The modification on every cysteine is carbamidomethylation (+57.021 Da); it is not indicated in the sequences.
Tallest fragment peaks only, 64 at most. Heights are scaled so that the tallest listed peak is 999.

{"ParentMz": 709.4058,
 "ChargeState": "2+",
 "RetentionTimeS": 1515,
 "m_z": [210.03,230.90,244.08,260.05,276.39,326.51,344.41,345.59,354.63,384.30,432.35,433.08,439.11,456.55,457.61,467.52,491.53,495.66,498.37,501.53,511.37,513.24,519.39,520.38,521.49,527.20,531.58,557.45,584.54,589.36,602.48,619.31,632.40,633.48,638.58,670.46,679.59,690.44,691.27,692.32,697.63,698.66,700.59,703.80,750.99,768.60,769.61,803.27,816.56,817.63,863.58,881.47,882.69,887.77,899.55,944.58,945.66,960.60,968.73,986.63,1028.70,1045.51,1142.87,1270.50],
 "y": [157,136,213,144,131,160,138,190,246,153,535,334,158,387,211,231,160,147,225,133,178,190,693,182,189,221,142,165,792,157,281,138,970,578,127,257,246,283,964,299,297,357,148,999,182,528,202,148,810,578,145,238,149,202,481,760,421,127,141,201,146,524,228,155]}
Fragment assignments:
260.05	b3
432.35	y4
513.24	b6-18
519.39	y5
520.38	y5 M+1
602.48	b7
632.40	y6
700.59	parent-18^2
816.56	y8
881.47	b10-18
899.55	b10
944.58	y10
945.66	y10 M+1
986.63	b11
1045.51	y11
Best match: TGTLTGAIALSGVTR
Conf.: 99%
Modifications: none | Theoretical neutral mass: 1416.7936 Da | Bonds covered: 7 of 14 | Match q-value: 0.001 | From protein: Carboxypeptidase (SLIV_07480, A0ABM5QXJ3) | Location: 398-412 | Organism: Streptomyces lividans

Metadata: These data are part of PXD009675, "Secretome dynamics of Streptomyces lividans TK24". The sample was taken from Streptomyces lividans TK24. Conditions of this sample: strain: TK24; material: culture supernatant (secretome); medium: minimal medium; time: late-log exponential phase; method: in-solution digestion. Protease for the digest: trypsin. Fragmented using CID. Fragment masses are of low resolution, good to about 0.5 m/z.